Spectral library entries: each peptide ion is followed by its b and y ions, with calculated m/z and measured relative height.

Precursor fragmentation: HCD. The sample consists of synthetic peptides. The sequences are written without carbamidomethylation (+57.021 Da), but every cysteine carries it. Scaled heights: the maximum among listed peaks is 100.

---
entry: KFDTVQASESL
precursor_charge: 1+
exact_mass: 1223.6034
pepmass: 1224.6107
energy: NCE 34
moz: [219.134,276.171,391.198,492.245,591.314,634.304,719.372,790.409,877.441,1006.484,1093.516]
I: [15.0,19.0,81.0,33.0,100.0,28.0,76.0,97.0,39.0,57.0,33.0]
ann: ["y_2","b_2","b_3","b_4","b_5","y_6","b_6","b_7","b_8","b_9","b_10"]

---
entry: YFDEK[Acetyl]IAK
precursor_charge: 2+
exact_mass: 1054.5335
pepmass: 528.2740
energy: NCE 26
moz: [147.113,218.150,311.139,331.234,426.166,446.742,501.340,555.209,630.382,725.314,745.409,892.477]
I: [5.0,7.0,18.0,4.0,4.0,6.0,6.0,1.0,10.0,2.0,100.0,35.0]
ann: ["y_1","y_2","b_2","y_3","b_3","y_7^2","y_4","b_4","y_5","b_5","y_6","y_7"]

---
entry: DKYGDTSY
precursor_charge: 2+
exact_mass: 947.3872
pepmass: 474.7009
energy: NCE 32
moz: [182.081,244.129,269.113,370.161,407.193,464.214,579.241,680.289,705.273,767.321]
I: [100.0,13.0,27.0,2.0,8.0,8.0,10.0,11.0,3.0,10.0]
ann: ["y_1","b_2","y_2","y_3","b_3","b_4","b_5","b_6","y_6","b_7"]

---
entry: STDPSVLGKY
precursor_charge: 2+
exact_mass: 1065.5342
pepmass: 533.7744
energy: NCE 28
moz: [182.081,189.087,304.114,310.176,367.198,382.221,401.167,439.735,480.282,488.199,490.258,579.350,587.267,666.382,700.351,757.373,763.435,878.462,885.468,979.509]
I: [8.0,30.0,18.0,5.0,21.0,38.0,2.0,14.0,22.0,1.0,2.0,7.0,6.0,12.0,7.0,2.0,100.0,58.0,1.0,2.0]
ann: ["y_1","b_2","b_3","y_2","y_3","y_7^2","b_4","y_8^2","y_4","b_5","y_9^2","y_5","b_6","y_6","b_7","b_8","y_7","y_8","b_9","y_9"]